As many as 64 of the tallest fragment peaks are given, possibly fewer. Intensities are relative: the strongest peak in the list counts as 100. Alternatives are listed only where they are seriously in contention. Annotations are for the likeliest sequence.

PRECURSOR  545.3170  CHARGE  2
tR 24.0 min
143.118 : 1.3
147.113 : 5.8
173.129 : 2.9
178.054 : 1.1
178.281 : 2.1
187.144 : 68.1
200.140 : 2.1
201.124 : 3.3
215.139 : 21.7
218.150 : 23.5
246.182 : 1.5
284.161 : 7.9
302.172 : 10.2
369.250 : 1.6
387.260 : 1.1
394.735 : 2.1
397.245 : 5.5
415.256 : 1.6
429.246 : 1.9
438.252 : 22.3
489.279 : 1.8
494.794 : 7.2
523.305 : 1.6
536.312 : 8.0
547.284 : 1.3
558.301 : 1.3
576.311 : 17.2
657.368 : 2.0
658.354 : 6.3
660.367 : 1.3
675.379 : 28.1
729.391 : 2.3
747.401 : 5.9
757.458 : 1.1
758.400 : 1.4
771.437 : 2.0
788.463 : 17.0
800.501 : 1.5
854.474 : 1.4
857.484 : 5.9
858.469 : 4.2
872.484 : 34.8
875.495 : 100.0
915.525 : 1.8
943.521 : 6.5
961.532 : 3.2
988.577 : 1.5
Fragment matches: y_1 +K at 147.113, y_2 +A at 218.150, y_4 +RD at 489.279, y_5 +S at 576.311, y_6 +V at 675.379, y_7 +L at 788.463, y_7++ at 394.735, y_8 +S at 875.495, y_8++ at 438.252, y_9 +L at 988.577, y_9++ at 494.794, b_2 +TL at 215.139, b_3 +S at 302.172, b_4 +L at 415.256, b_7 +VSR at 757.458, b_8 +D at 872.484, b_9 +A at 943.521, y_2-H2O at 200.140, y_2-NH3 at 201.124, y_5-H2O at 558.301, y_6-H2O at 657.368, y_6-NH3 at 658.354, y_7-NH3 at 771.437, y_8-H2O at 857.484, y_8-NH3 at 858.469, y_8-H2O++ at 429.246, b_3-H2O at 284.161, b_4-H2O at 397.245, b_8-H2O at 854.474, a_2 at 187.144, a_4 at 387.260, a_9 at 915.525, p-H2O++ at 536.312
Likeliest peptide: TLSLVSRDAK
Estimated probability: 99%
PTMs: none | Formula: C46H84N14O16 | Precursor error: +0.4 ppm | Share of listed intensity explained: 94% | Bonds covered: 9 of 9

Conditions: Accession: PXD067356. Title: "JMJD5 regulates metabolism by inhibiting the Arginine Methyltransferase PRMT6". Organisms in this study: Homo sapiens and Mus musculus. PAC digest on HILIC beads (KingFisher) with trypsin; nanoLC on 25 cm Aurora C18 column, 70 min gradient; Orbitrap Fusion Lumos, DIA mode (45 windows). Conditions of this sample: genotype: JMJD5 wild type. The proteins had been digested by trypsin. Spectra from Orbitrap Fusion Lumos, fragmentation method HCD.